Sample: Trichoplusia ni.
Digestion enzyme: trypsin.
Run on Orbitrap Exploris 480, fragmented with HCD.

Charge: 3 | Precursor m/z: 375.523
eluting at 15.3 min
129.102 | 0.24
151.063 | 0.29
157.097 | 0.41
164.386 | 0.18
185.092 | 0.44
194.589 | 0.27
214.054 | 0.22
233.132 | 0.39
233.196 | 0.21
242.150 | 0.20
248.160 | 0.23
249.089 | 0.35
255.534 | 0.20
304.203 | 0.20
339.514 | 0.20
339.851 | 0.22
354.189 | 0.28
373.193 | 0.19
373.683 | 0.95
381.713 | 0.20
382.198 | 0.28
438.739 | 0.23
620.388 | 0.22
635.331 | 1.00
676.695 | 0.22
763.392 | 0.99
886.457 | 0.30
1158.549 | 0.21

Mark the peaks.
248.16 = y2 +TK, 635.33 = y5 +C[+57.0215]AR, 763.39 = y6 +Q, 382.20 = y6++, 438.74 = y7++ +I, 249.09 = b2 +TM[+15.9949], 129.10 = y1-H2O, 373.19 = y6-H2O++, 373.68 = y6-NH3++, 185.09 = b2-CH4SO, 354.19 = p-CH4SO+++, 242.15 = int(IQ)

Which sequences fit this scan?
TM[+15.9949]IQC[+57.0215]ARTK 99%

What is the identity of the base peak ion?
At m/z 635.331 the ion is y5, which denotes the last 5 residues (CARTK), charge 1+.

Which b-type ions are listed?
b2.

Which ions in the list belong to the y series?
y2, y5, y6 and y7.